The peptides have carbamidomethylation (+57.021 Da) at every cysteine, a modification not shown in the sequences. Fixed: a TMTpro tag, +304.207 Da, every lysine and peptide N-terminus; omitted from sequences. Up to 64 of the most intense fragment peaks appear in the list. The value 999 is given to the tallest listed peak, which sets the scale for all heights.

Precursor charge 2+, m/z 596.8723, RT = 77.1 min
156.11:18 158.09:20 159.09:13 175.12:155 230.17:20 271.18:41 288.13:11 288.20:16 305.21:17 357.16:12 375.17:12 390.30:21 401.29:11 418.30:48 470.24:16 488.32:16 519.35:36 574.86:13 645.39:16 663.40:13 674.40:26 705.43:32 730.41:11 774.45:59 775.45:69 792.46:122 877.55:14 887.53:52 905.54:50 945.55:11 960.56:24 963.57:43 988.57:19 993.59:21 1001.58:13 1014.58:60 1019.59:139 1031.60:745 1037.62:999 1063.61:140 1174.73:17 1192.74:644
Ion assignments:
ion	m/z
y1	175.12
y2	288.20
y3	401.29
y4	488.32
y5	674.40
y6	775.45
b1	418.30
b2	519.35
b3	705.43
b4	792.46
b5	905.54
y1-NH3	158.09
y2-NH3	271.18
b4-H2O	774.45
b5-H2O	887.53
a1	390.30
a5	877.55
prec	1192.74
int TWS-H2O	357.16
int TWS	375.17
imm W	159.09
tag ion	305.21
Top hit: ITWSIIR (almost certain)
Theoretical neutral mass: 1191.7300 Da; Precursor mass error: +0.0 ppm; Explained intensity: 39%; Organism: Rattus norvegicus; Precursor neutral mass: 1191.730 Da; Order taken from the database: none

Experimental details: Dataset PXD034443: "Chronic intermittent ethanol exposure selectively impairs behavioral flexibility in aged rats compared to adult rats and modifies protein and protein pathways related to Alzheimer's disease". The sample was sourced from Rattus norvegicus. The sample: material: hippocampus; time: young adult (8 weeks old at start); tmt mix: ethanol gavage and water gavage rats; fraction: 22. For digestion, trypsin was used. Tandem mass spectra were obtained on Q Exactive HF.